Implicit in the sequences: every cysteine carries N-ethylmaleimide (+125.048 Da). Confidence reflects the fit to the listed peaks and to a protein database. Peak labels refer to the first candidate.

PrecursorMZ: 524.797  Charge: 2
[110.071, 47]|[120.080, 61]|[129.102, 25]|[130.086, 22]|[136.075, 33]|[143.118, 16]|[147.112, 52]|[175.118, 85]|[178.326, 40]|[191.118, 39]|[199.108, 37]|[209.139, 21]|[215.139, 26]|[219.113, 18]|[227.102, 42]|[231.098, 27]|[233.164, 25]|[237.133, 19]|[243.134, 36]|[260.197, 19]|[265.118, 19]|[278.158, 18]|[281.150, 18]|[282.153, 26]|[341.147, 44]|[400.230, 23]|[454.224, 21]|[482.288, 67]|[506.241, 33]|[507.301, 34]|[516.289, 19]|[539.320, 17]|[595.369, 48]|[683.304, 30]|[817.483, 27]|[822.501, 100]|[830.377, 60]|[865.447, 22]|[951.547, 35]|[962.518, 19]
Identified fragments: 175.118: y1, 482.288: y4, 595.369: y5, 822.501: y7, 951.547: y8, 227.102: b2, 341.147: b3, 454.224: b4, 199.108: a2, 516.289: parent-NH3++, 110.071: H immonium
Match: PENLLGLHR
Confidence: near certain
Chemical formula: C46H77N15O13
Matched intensity: 40%
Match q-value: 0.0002
Order not fixed by the main ion series: G6-H8

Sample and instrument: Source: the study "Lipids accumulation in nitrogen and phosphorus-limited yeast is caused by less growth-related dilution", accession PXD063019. The study's record names Yarrowia lipolytica and Rhodotorula toruloides. The sample: strain: IFO0880; material: cells; method: label-free data-dependent acquisition, Orbitrap Fusion Lumos. Proteolysis was carried out with trypsin. Precursor fragmentation: HCD.